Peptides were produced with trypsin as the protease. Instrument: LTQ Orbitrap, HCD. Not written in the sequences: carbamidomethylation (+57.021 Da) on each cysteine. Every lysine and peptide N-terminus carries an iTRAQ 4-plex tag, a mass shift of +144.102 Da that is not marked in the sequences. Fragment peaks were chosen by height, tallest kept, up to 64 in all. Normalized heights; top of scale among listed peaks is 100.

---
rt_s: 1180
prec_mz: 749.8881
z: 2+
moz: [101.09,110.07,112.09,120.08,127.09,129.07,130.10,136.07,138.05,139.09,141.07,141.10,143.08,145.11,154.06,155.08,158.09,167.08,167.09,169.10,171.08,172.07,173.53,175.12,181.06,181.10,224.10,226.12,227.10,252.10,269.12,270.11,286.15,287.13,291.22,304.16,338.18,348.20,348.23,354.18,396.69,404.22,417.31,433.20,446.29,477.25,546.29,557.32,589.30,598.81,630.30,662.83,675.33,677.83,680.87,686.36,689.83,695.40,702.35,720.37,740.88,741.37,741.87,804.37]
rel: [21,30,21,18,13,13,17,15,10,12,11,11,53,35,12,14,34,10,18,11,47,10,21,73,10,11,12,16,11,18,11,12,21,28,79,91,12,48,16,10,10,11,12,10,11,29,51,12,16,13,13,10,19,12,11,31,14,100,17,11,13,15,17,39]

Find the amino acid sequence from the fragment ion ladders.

The precursor ion (m/z 749.8881, charge 2+) has a neutral mass of 1497.762 Da.

y series (read from the C-terminus; start 19.018, water plus a proton):
y1 175.12: +156.10 = R
y2 304.16: +129.04 = E
y3 433.20: +129.04 = E
y4 546.29: +113.09 = L/I
y5 675.33: +129.04 = E
y6 804.37: +129.04 = E
Gap from the last y ion to MH+: 694.40 = a stretch of undetermined residues

b series, N-terminal end first, starting from the mass of a proton (1.007):
b1 417.31: +416.30 = K(+144.10) with the terminal +144.10
b3 695.40: +278.09 = possibly D + Y, or F + M, or M + M(+15.99)

Sequence with mass gaps: K(278.09 Da)EELEER. L is written for L/I.

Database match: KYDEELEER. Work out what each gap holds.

The gap of 278.09 is YD, calculated 278.090.
Whole peptide: calculated 1497.755 Da, measured 1497.762.

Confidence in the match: confident
Explained peaks: 175.12 (y1); 304.16 (y2); 433.20 (y3); 546.29 (y4); 675.33 (y5); 804.37 (y6); 417.31 (b1); 695.40 (b3); 477.25 (b5++); 662.83 (b8++); 158.09 (y1-NH3); 286.15 (y2-H2O); 287.13 (y2-NH3); 589.30 (b7-H2O++); 740.88 (precursor-H2O++); 741.37 (precursor-NH3++); 112.09 (immonium R-NH3); 136.07 (immonium Y); 145.11 (tag ion); 741.87 (precursor-NH3++ isotope)